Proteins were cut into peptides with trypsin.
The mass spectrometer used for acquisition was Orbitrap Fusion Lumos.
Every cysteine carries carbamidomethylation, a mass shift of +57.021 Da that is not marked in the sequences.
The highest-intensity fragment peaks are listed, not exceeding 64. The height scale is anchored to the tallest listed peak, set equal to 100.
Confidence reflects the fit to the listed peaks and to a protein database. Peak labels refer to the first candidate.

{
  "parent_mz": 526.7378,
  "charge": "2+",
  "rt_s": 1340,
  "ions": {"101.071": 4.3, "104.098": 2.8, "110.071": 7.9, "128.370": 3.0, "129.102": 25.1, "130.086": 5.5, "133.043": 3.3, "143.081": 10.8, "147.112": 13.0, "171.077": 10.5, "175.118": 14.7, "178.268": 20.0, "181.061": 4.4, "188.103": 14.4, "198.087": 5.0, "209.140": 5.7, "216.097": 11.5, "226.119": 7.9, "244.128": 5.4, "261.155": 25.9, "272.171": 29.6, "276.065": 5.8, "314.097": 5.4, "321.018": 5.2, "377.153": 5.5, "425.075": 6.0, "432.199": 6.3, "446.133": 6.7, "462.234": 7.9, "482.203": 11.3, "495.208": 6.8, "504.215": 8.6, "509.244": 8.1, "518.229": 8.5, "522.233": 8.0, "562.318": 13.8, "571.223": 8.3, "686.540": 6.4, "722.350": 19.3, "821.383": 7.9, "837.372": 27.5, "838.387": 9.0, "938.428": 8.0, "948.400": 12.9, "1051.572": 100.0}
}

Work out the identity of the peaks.
y1 +K at 147.11 | y2 +N at 261.16 | y5 +STI at 562.32 | y6 +C at 722.35 | y7 +D at 837.37 | y8 +T at 938.43 | b2 +NT at 216.10 | y1-H2O at 129.10 | y1-NH3 at 130.09 | y2-NH3 at 244.13 | b2-H2O at 198.09 | b3-NH3 at 314.10 | a2 at 188.10 | prec-NH3++ at 518.23 | immonium C(cam) at 133.04

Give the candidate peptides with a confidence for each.
NTDCSTINK, probability 99%

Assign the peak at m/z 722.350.
m/z 722.350 = y6; the last 6 residues (CSTINK), charge 1+.